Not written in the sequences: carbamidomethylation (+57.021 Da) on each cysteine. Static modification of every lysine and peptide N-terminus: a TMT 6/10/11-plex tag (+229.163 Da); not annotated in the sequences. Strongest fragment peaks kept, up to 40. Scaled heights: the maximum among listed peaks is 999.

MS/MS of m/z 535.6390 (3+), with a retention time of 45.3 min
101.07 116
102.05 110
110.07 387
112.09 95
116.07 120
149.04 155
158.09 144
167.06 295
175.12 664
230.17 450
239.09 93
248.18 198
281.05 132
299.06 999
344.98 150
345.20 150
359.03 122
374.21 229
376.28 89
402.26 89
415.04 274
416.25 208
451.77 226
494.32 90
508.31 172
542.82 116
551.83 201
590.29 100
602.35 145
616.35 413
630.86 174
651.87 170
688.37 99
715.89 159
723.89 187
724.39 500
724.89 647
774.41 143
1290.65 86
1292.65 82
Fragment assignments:
m/z 175.12: y1 +R
m/z 374.21: y3 +AQ
m/z 590.29: y5 +SE
m/z 774.41: y7 +AL
m/z 630.86: y9²⁺ +KE
m/z 345.20: b1 +D
m/z 416.25: b3²⁺ +KE
m/z 451.77: b4²⁺ +A
m/z 508.31: b5²⁺ +L
m/z 551.83: b6²⁺ +S
m/z 616.35: b7²⁺ +E
m/z 651.87: b8²⁺ +A
m/z 158.09: y1-NH3
m/z 542.82: b6-H2O²⁺
m/z 101.07: immonium Q
m/z 102.05: immonium E
m/z 112.09: immonium R-NH3
m/z 230.17: intact tag
Possible sequences:
  DKEALSEAQR (0.99)
Mods: only the fixed ones; Formula: C62[13C]8H119N17[15N]2O23; Theoretical neutral mass: 1603.8935 Da; Explained intensity: 43%; Bond coverage: 8 of 9; Termini: one end was not made by the enzyme; Residues the ladder does not order: K2-E3

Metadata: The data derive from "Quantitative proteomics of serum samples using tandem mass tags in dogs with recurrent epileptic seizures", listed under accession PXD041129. organism=Canis lupus. Serum proteins reduced, alkylated, acetone precipitated, trypsin digested, TMT six-plex labeled, combined with internal standard pool; nanoLC C18 120 min gradient, Q Exactive Plus DDA Top8. Sample details: material: serum. Enzymatic digestion was performed using trypsin.